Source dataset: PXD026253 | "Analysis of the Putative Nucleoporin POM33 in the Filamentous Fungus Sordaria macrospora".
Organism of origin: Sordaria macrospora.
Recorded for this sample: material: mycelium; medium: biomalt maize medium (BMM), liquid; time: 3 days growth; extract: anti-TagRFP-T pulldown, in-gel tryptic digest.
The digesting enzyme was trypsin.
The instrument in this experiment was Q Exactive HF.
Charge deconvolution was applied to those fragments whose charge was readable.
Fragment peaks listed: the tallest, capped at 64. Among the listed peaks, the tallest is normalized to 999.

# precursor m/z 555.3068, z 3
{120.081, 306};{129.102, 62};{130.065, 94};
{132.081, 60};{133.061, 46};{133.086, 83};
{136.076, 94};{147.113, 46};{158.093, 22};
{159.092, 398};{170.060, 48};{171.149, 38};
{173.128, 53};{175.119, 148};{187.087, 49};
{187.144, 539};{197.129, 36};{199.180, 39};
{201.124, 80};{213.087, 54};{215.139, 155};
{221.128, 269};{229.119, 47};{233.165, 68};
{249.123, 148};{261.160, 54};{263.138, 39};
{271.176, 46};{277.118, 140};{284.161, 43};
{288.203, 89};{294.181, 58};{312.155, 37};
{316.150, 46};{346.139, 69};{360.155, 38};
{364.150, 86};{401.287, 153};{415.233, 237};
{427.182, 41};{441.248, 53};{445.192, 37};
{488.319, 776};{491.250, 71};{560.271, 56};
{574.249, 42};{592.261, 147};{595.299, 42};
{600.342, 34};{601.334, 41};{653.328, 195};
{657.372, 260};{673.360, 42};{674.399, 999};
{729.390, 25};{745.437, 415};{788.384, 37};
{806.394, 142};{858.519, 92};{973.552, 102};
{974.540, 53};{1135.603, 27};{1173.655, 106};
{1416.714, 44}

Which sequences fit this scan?
TIFESLDLAWSLLR [99%]

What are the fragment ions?
y5 674.399, y4 488.319, a2 187.144, y6 745.437, immonium W 159.092, immonium F 120.081, y5-NH3 657.372, b2 215.139, y3 401.287, y1 175.119, FE-CO internal 249.123, b7 806.394, FE internal 277.118, y10 1173.655, y8 973.552, y7 858.519, y2 288.203, FES internal 364.150, SL internal 201.124, b4 491.250, FES-H2O internal 346.139, IF-CO internal 233.165, b5-H2O 560.271, IF internal 261.160, SL-CO internal 173.128, LD internal 229.119, SLD internal 316.150, y2-NH3 271.176, b6-H2O 673.360, ESLD internal 445.192, b7-H2O 788.384, b2-H2O 197.129, y1-NH3 158.093

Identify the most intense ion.
You are looking at y5 at m/z 674.399, which corresponds to the last 5 residues (WSLLR), charge 1+.

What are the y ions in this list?
y1, y2, y3, y4, y5, y6, y7, y8 and y10.

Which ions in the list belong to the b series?
b2, b4 and b7.